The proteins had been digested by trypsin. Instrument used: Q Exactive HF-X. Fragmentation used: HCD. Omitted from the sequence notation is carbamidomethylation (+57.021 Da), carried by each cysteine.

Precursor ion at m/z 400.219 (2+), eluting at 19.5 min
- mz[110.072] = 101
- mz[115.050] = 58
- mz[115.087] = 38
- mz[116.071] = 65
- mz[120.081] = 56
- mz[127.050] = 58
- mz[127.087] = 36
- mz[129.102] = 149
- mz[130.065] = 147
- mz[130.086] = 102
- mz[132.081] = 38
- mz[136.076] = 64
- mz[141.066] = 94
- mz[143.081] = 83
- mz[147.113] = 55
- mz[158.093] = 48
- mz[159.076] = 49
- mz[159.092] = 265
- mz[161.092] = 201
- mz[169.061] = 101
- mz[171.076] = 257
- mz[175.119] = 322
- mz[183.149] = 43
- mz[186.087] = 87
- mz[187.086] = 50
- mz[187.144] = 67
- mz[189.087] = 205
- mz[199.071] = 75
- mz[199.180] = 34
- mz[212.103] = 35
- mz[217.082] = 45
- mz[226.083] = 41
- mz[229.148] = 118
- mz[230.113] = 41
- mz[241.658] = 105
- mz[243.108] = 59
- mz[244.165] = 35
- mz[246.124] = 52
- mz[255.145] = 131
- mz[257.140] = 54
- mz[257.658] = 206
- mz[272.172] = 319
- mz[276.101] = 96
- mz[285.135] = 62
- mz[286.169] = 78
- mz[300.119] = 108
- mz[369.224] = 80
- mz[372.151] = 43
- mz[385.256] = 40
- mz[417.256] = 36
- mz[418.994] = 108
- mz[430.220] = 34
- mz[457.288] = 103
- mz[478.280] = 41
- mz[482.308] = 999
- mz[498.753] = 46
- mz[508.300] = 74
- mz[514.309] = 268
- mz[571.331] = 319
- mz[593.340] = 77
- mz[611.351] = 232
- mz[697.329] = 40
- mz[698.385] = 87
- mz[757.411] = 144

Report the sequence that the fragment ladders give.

From precursor m/z 400.219 and charge 2+, the neutral mass comes to 798.423 Da.

Start at 19.018 (water plus a proton) and follow the y series from the C-terminus:
y1 175.119: +156.101 = R
y2 272.172: +97.053 = P
y3 385.256: +113.084 = L/I
y4 482.308: +97.052 = P
y5 611.351: +129.043 = E
y6 698.385: +87.034 = S
From the final y ion to the whole peptide (MH+): 101.05 = T

TSEPIPR matches; calculated mass 798.424 Da. The ladders do not distinguish L from I.

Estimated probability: 99%
Ion assignments:
  175.119 y1
  272.172 y2
  385.256 y3
  482.308 y4
  241.658 y4^2
  611.351 y5
  698.385 y6
  189.087 b2
  158.093 y1-NH3
  255.145 y2-NH3
  593.340 y5-H2O
  171.076 b2-H2O
  300.119 b3-H2O
  161.092 a2
  199.071 int SE-H2O
  217.082 int SE